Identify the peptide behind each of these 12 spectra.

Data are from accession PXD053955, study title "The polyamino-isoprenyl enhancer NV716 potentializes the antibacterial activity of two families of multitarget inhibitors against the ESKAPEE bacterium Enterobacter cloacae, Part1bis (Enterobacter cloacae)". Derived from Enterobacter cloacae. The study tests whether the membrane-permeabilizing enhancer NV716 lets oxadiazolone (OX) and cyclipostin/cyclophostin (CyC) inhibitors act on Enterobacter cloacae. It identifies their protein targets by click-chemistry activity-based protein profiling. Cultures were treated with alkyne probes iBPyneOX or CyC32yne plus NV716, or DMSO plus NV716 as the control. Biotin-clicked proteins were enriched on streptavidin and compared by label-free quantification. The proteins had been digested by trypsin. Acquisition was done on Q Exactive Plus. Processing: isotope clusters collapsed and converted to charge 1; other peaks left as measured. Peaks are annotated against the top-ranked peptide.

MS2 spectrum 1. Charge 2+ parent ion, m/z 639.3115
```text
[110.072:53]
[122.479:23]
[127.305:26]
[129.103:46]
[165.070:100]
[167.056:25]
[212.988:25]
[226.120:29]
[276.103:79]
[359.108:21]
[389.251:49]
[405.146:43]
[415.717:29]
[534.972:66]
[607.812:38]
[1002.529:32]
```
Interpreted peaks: 276.10 b2; 389.25 y3; 129.10 y1-H2O; 405.15 b3; 1002.53 y8
Proposed peptide: M[Oxidation]QENQEINKK (prob. 0.90)

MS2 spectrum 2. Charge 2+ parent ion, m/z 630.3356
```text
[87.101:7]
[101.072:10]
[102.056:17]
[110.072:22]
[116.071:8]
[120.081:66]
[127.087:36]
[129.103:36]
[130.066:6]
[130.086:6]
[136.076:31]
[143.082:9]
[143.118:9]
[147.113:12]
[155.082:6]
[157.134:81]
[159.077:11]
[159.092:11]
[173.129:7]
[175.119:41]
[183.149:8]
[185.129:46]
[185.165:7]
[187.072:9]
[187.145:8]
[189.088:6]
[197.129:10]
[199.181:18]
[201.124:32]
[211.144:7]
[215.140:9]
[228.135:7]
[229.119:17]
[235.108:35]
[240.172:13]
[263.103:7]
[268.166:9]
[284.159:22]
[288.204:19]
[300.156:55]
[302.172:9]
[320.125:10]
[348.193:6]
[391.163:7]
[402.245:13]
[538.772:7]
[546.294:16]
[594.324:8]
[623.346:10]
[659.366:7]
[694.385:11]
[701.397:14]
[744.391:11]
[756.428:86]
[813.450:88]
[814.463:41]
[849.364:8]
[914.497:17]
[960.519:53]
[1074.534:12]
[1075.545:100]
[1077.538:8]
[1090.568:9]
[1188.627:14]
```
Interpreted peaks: 1075.55 y9; 813.45 y7; 756.43 y6; 157.13 a2; 120.08 imm(F); 300.16 b3; 960.52 y8; 185.13 b2; 175.12 y1; 127.09 int. GP-CO; 235.11 int. DF-CO; 201.12 int. LD-CO; 288.20 y2; 102.06 imm(E); 229.12 int. LD; 546.29 y4; 1188.63 y10; 320.13 int. DFG; 268.17 int. GPI; 183.15 int. PI-CO; 263.10 int. DF; 211.14 int. PI; 155.08 int. GP
Proposed peptide: ALDFGPIEELR (prob. 0.99)

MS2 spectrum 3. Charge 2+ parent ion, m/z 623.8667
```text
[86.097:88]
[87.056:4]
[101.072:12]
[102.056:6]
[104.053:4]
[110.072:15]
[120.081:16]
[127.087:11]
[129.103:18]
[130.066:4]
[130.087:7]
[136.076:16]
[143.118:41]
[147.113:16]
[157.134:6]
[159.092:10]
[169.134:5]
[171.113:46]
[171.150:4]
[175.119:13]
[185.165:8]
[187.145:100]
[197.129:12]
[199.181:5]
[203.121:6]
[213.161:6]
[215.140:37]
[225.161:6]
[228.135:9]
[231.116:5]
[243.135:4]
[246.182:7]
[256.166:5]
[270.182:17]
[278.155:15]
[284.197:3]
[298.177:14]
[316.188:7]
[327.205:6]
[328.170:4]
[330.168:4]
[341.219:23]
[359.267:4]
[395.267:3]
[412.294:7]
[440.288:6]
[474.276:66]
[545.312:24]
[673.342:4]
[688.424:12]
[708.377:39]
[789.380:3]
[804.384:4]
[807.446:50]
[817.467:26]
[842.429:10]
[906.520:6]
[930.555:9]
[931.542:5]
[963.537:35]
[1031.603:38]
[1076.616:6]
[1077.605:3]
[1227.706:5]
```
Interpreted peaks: 86.10 imm(L/I); 474.28 y4; 807.45 y7; 171.11 b2; 143.12 a2; 708.38 y6; 963.54 y9; 545.31 y5; 341.22 b4; 129.10 y1-H2O; 270.18 int. VLG; 136.08 imm(Y); 147.11 y1; 278.16 y2; 197.13 int. PV; 185.17 int. VL-CO; 130.09 y1-NH3; 412.29 a5; 906.52 y8; 213.16 int. VL; 1076.62 y10; 440.29 b5; 203.12 int. VM-CO; 169.13 int. PV-CO; 256.17 int. GVV; 231.12 int. VM; 328.17 int. PVM; 104.05 imm(M); 284.20 b3
Proposed peptide: AVLGVVYAPVMK (prob. 0.99)

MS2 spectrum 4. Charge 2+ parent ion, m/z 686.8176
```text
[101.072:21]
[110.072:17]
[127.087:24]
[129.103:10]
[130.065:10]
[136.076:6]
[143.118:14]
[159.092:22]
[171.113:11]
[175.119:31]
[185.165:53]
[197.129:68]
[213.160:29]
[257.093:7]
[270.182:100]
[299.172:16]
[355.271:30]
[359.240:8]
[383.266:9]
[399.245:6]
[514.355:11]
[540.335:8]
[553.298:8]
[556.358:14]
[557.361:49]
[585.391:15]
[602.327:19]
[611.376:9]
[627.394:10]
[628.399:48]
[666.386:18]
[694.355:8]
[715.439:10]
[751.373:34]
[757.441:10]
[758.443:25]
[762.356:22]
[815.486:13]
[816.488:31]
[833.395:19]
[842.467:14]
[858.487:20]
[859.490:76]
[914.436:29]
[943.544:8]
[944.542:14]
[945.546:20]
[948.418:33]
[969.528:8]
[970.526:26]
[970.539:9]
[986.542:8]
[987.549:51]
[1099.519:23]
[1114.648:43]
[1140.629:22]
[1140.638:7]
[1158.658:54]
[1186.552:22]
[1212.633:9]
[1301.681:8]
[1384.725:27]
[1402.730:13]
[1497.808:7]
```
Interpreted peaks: 751.37 y7; 175.12 y1; 914.44 y8; 1099.52 y10; 159.09 imm(W); 1186.55 y11; 101.07 imm(Q); 694.36 y6; 136.08 imm(Y)
Proposed peptide: WSGQYGSFGEVR (prob. 0.90)

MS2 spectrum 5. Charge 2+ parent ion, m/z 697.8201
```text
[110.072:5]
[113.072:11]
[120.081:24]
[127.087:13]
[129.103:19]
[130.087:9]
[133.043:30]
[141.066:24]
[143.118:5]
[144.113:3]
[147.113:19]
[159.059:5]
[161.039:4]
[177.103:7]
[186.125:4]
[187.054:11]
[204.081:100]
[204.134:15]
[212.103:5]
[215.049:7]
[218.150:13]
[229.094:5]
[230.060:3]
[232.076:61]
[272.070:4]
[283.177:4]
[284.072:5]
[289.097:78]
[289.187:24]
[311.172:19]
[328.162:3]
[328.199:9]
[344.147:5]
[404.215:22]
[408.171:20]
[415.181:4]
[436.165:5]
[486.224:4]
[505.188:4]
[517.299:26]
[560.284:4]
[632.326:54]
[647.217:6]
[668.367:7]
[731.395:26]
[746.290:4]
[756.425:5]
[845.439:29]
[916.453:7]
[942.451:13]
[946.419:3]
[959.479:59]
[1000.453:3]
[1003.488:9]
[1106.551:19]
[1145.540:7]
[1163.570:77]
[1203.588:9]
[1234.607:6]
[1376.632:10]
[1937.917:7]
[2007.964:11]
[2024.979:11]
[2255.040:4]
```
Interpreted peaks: 204.08 a2; 289.10 b3; 1163.57 y11; 232.08 b2; 959.48 y9; 632.33 y6; 133.04 a1; 845.44 y8; 517.30 y5; 731.40 y7; 120.08 imm(F); 289.19 y3; 404.22 y4; 408.17 a4; 129.10 y1-H2O; 1106.55 y10; 147.11 y1; 942.45 y9-NH3; 218.15 y2; 130.09 y1-NH3; 1234.61 y12; 344.15 int. DLD; 436.17 b4; 229.09 int. NN; 746.29 b7-NH3; 415.18 int. DLDA; 328.16 int. NNV
Proposed peptide: C[Carbamidomethyl]AGFNNVDLDAAK (prob. 0.99)

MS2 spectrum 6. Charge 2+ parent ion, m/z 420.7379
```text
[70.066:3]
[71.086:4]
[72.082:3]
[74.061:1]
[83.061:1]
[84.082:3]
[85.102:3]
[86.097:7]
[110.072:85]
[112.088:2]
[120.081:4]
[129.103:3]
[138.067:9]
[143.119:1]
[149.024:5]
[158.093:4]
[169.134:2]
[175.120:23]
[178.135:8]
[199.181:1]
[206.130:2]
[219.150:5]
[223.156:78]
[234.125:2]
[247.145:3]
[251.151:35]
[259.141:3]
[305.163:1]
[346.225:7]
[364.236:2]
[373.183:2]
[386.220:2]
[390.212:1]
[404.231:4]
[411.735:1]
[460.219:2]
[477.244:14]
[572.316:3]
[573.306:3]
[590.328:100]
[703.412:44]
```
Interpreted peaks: 590.33 y5; 110.07 imm(H); 223.16 a2; 703.41 y6; 251.15 b2; 175.12 y1; 477.24 y4; 86.10 imm(L/I); 346.23 b3-H2O; 158.09 y1-NH3; 259.14 y2-NH3; 572.32 y5-H2O; 573.31 y5-NH3; 373.18 y3-NH3; 364.24 b3; 112.09 imm(R-NH3); 460.22 y4-NH3; 74.06 imm(T); 390.21 y3; 411.74 precursor-H2O²⁺
Proposed peptide: HIISNTR (prob. 0.99)

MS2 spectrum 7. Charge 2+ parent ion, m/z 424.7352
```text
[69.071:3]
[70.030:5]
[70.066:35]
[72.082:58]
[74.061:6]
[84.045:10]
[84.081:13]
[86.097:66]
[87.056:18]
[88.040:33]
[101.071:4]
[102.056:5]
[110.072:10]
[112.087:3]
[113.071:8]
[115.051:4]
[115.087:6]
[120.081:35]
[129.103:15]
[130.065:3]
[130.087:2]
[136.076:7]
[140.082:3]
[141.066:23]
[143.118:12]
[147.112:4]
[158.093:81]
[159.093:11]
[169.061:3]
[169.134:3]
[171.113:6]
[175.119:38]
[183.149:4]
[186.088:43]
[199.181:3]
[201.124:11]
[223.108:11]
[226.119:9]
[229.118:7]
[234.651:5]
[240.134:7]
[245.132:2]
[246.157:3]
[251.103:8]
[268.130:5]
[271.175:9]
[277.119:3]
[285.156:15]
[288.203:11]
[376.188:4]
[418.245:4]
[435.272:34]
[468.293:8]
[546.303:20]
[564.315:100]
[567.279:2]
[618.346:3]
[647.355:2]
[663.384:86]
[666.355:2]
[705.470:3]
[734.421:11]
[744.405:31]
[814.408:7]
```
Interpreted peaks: 564.32 y4; 663.38 y5; 158.09 a2; 86.10 imm(L/I); 72.08 imm(V); 186.09 b2; 175.12 y1; 120.08 imm(F); 435.27 y3; 546.30 y4-H2O; 87.06 a1; 285.16 b3; 143.12 int. AV-CO; 288.20 y2; 734.42 y6; 201.12 int. VE-CO; 84.05 imm(E-H2O); 271.18 y2-NH3; 229.12 int. VE; 171.11 int. AV; 102.06 imm(E); 268.13 b3-NH3; 418.25 y3-NH3; 376.19 int. VEF; 169.06 b2-NH3; 112.09 imm(R-NH3); 277.12 int. EF
Proposed peptide: NAVEFLR (prob. 0.99)

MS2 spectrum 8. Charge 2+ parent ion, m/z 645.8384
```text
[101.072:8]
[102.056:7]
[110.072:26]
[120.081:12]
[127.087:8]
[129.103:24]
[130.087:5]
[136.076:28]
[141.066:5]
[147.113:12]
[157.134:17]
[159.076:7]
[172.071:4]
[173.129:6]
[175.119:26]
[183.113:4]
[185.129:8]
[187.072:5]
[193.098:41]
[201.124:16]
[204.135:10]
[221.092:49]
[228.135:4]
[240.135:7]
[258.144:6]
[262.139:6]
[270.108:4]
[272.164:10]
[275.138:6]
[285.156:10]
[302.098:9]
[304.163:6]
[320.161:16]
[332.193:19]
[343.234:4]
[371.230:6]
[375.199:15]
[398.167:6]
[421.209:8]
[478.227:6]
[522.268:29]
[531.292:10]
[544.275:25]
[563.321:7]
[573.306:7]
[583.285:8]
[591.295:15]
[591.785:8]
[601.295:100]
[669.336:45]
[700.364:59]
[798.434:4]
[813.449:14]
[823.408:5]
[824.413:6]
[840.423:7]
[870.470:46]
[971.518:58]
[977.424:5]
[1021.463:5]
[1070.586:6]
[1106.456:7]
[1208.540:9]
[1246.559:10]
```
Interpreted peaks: 601.30 y7; 700.36 y8; 971.52 y11; 221.09 b2; 870.47 y10; 193.10 a2; 136.08 imm(Y); 544.28 y6; 129.10 y1-H2O; 332.19 y4; 320.16 b3; 201.12 int. VT; 813.45 y9; 147.11 y1; 204.14 y2; 421.21 b4; 583.29 y7-H2O; 573.31 b6-H2O; 159.08 int. TG; 173.13 int. VT-CO; 371.23 int. VTGL; 258.14 y3-NH3; 478.23 b5; 398.17 int. PDGAG; 1070.59 y12; 130.09 y1-NH3; 141.07 int. TG-H2O; 183.11 int. VT-H2O; 270.11 int. GPD
Proposed peptide: GYVTGLVGPDGAGK (prob. 0.99)

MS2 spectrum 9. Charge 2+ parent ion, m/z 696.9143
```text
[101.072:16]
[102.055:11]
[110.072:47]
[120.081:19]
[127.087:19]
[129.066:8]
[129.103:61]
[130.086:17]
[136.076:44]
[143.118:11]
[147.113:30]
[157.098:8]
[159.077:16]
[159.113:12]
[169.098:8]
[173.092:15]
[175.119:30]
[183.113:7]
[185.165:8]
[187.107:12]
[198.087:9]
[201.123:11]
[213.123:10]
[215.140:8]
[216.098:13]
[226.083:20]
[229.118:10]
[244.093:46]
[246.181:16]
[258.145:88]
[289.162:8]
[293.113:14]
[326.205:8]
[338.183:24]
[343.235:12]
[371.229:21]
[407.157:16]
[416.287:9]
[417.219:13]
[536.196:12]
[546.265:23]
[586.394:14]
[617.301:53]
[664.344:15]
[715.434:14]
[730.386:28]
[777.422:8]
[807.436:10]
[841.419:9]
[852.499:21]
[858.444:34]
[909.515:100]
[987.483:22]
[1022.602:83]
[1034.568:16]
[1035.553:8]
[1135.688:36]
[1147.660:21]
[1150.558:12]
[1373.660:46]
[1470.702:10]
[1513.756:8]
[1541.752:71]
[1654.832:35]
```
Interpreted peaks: 909.52 y9; 258.15 b3; 1022.60 y10; 129.10 y1-H2O; 110.07 imm(H); 1135.69 y11; 147.11 y1; 852.50 y8; 371.23 b4; 1147.66 b12; 130.09 y1-NH3; 159.08 b2; 246.18 y2; 1034.57 b11; 715.43 y7; 586.39 y6; 343.24 a4; 102.06 imm(E); 807.44 b8; 416.29 y4
Proposed peptide: TGVILGHEGIGIVK (prob. 0.99)

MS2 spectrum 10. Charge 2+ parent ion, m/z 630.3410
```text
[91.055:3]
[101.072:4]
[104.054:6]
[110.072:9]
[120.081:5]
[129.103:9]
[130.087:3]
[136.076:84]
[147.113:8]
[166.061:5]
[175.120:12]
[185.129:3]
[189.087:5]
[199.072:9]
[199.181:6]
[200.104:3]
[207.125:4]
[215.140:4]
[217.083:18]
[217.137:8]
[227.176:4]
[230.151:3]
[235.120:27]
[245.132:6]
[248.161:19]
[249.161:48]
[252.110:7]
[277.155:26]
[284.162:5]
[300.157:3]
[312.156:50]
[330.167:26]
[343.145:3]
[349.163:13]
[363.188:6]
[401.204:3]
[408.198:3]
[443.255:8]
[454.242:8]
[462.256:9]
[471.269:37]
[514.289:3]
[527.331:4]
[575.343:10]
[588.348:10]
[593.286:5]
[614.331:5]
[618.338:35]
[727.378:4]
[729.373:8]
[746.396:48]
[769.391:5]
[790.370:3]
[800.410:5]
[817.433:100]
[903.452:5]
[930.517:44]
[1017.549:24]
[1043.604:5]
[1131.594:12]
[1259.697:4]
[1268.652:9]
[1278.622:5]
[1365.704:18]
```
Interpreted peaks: 817.43 y7; 312.16 b3-H2O; 746.40 y6; 930.52 y8; 471.27 y4; 618.34 y5; 330.17 b3; 217.08 b2; 175.12 y1; 199.07 b2-H2O; 454.24 y4-NH3; 729.37 y6-NH3; 443.26 b4; 199.18 int. LL-CO; 189.09 a2; 1043.60 y9; 120.08 imm(F); 800.41 y7-NH3; 227.18 int. LL; 101.07 imm(Q); 215.14 int. TL; 514.29 b5; 200.10 int. AQ; 185.13 int. LA
Proposed peptide: DTLLAQFPQAR (prob. 0.99)

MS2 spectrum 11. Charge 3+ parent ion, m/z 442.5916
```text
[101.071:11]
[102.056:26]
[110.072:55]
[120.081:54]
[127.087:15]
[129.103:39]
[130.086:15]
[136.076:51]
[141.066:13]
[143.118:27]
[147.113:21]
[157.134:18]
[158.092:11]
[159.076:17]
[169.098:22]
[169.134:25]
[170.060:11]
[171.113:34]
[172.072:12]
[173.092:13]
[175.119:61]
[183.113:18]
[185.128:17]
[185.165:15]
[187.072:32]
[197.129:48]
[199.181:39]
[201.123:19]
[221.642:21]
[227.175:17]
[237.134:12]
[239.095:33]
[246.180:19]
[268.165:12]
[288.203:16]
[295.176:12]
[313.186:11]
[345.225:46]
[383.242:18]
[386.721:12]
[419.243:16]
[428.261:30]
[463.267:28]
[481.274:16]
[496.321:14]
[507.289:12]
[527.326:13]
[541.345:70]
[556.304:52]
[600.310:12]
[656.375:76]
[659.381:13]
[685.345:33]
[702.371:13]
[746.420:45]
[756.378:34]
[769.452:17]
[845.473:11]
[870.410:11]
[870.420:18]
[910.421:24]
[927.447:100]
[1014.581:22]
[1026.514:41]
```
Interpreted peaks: 110.07 imm(H); 136.08 imm(Y); 746.42 y6; 129.10 y1-H2O; 463.27 b5-H2O; 147.11 y1; 246.18 y2; 383.24 y3; 481.27 b5; 130.09 y1-NH3; 496.32 y4; 659.38 y5; 507.29 y9²⁺; 268.17 int. PAV; 295.18 b3-H2O; 845.47 y7; 101.07 a1; 313.19 b3
Proposed peptide: QLAPAVSYIHVK (prob. 0.99)

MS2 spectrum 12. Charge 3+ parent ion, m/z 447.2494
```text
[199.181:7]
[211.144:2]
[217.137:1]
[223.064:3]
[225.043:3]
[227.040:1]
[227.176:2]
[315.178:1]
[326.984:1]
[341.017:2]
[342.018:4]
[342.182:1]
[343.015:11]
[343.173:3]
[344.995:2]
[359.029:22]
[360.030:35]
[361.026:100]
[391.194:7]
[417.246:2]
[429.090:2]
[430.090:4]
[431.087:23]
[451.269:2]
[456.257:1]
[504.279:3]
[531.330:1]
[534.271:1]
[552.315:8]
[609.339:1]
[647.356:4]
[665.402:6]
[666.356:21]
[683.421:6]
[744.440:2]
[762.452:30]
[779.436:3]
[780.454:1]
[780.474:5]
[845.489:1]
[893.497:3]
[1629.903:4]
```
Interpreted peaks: 552.32 b5; 665.40 b6; 779.44 b7; 451.27 b4
Proposed peptide: ISLHTLNADSIR (prob. 0.90)